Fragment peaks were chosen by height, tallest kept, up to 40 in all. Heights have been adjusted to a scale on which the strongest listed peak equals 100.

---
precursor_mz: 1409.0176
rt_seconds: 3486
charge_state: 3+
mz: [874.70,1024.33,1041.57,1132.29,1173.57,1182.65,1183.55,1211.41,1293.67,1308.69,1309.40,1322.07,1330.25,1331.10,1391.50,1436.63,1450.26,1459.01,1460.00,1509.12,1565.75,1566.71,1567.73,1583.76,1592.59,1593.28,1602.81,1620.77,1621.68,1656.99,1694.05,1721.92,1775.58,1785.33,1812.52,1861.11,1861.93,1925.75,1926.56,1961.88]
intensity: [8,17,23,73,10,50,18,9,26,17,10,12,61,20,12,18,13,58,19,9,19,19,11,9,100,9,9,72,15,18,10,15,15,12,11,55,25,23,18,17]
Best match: AQQQEAQQEPAVQEPVVTPLETTTPTESTTTEVDNATVR as its M+1 isotope
Reliability: 90%
Modified residues: none
Chemical formula: C176H287N49O71
Matched intensity: 78%
Cleavages seen: 13 of 38
Explained peaks: 1592.59 is y(30)(2+) | 1132.29 is y(21)(2+) | 1620.77 is y(15) | 1330.25 is y(25)(2+) | 1459.01 is y(27)(2+) | 1861.11 is b(17) | 1182.65 is y(22)(2+) | 1293.67 is y(12) | 1861.93 is b(17) iso1 | 1925.75 is b(36)(2+) | 1041.57 is b(9) | 1566.71 is b(14) iso1 | 1565.75 is b(14) | 1436.63 is b(13) | 1656.99 is y(31)(2+) | 1308.69 is b(12) | 1961.88 is b(18) | 1775.58 is b(33)(2+) | 1721.92 is y(16) | 1621.68 is y(15) iso1 | 1785.33 is y(33)(2+) | 1173.57 is y(22)-H2O(2+) | 1602.81 is y(15)-H2O

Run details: The peptides come from proteins digested with trypsin. For these measurements the instrument was LTQ Orbitrap Velos and fragmentation was done by CID. Fragment tolerance: 0.5 m/z.